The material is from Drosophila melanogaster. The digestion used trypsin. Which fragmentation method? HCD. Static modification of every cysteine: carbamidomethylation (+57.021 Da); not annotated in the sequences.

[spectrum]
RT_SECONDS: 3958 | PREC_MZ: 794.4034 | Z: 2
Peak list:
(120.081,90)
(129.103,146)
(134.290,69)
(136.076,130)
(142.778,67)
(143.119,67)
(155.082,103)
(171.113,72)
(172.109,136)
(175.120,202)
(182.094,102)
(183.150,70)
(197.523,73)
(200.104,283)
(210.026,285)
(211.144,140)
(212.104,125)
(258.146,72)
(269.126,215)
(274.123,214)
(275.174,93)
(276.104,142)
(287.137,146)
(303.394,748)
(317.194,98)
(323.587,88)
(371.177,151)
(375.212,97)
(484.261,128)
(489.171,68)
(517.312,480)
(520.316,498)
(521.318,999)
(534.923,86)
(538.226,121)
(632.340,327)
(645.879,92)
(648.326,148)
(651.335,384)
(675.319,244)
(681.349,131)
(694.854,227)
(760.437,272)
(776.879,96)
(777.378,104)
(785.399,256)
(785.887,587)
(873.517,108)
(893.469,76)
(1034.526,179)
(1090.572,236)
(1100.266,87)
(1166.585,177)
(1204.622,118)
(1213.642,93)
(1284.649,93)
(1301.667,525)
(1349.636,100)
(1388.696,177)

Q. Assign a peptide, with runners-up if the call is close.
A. QASPNGCIKDSLAAR [99%]

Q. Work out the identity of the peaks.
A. 172.109 is a2, 175.120 is y1, 182.094 is b2-H2O, 200.104 is b2, 212.104 is int PN, 269.126 is b3-H2O, 274.123 is int CI, 287.137 is b3, 317.194 is y3, 517.312 is y5, 538.226 is b6-NH3, 632.340 is y6, 651.335 is y12^2+, 694.854 is y13^2+, 760.437 is y7, 785.399 is p-H2O^2+, 785.887 is p-NH3^2+, 873.517 is y8, 1090.572 is y10, 1204.622 is y11, 1284.649 is y12-NH3, 1301.667 is y12, 1388.696 is y13